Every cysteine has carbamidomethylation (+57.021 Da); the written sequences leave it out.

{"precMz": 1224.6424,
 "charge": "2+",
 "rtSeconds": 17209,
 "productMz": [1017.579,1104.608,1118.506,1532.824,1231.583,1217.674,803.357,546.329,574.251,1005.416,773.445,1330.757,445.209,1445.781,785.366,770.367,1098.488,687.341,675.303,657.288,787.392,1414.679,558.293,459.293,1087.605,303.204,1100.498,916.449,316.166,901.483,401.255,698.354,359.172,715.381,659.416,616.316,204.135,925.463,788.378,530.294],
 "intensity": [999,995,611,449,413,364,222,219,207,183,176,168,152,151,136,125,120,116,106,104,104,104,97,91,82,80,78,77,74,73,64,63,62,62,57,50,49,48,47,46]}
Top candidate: IPAFEETQSDLLSPFNLSGVVGK (confidence 0.99)
PTMs: none; Calculated mass: 2447.2584 Da; Precursor error: +4.8 ppm; Share of listed intensity explained: 82%; Bond coverage: 15 of 22; Residues the ladder does not order: I1-E5, P14-F15, G19-V20, G22-K23
Fragment ions: 204.14 = y2; 303.20 = y3; 459.29 = y5; 546.33 = y6; 659.42 = y7; 773.45 = y8; 1017.58 = y10; 1104.61 = y11; 1217.67 = y12; 1330.76 = y13; 1445.78 = y14; 1532.82 = y15; 558.29 = b5; 687.34 = b6; 788.38 = b7; 916.45 = b8; 1118.51 = b10; 1231.58 = b11; 770.37 = b7-H2O; 1100.50 = b10-H2O; 1414.68 = b13-NH3; 530.29 = a5; 316.17 = internal PAF; 359.17 = internal PFN; 445.21 = internal PAFE; 574.25 = internal PAFEE; 675.30 = internal PAFEET

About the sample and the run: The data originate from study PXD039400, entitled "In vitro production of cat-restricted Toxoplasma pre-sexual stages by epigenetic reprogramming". The study's record names Homo sapiens and Toxoplasma gondii RH. Experimental condition: strain: RH AP2XII-1 mAID / AP2XI-2 mAID; material: infected human foreskin fibroblast cells; genotype: AP2XII-1 and AP2XI-2 conditional double knockdown (auxin-inducible degron); treatment: indole-3-acetic acid (AP2 depletion); time: 48 h; medium: DMEM with 10% fetal bovine serum. Enzyme: trypsin. These spectra were measured on Q Exactive HF.